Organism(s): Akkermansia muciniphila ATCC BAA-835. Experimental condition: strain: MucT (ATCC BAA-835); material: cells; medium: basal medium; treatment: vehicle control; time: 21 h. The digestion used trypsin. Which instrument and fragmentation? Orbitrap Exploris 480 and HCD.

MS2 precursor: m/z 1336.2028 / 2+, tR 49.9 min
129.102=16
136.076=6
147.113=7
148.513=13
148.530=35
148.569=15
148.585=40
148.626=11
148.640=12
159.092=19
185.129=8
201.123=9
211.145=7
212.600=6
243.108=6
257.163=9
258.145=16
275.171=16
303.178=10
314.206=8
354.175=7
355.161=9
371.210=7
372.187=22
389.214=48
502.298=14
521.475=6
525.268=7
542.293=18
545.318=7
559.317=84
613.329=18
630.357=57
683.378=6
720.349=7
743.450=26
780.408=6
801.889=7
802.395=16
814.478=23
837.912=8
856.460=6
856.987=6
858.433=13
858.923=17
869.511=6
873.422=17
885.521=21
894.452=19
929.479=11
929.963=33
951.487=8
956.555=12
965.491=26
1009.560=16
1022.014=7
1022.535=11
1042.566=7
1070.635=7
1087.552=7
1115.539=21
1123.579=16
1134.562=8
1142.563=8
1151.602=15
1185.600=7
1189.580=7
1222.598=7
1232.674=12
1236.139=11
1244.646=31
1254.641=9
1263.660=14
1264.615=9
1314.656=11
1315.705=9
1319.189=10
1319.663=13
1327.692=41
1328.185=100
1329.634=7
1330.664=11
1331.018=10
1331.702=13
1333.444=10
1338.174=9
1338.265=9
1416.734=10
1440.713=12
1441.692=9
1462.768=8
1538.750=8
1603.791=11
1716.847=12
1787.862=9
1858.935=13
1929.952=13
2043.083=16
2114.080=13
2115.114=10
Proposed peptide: AIWGFN(-17.03)GTERPGAVYLAAALAGLNQK
Match probability: 65%
Observed mass: 2670.391 Da
Matched peaks:
147.113,y1
275.171,y2
389.214,y3
502.298,y4
559.317,y5
630.357,y6
743.450,y7
814.478,y8
885.521,y9
956.555,y10
856.987,y17++
185.129,b2
371.210,b3
1115.539,b10
720.349,b14++
801.889,b15++
858.433,b16++
929.479,b18++
129.102,y1-H2O
257.163,y2-H2O
258.145,y2-NH3
372.187,y3-NH3
542.293,y5-NH3
613.329,y6-NH3
1254.641,b25-NH3++
1327.692,prec-NH3++
136.076,immonium Y
159.092,immonium W
1328.185,prec-NH3++ 13C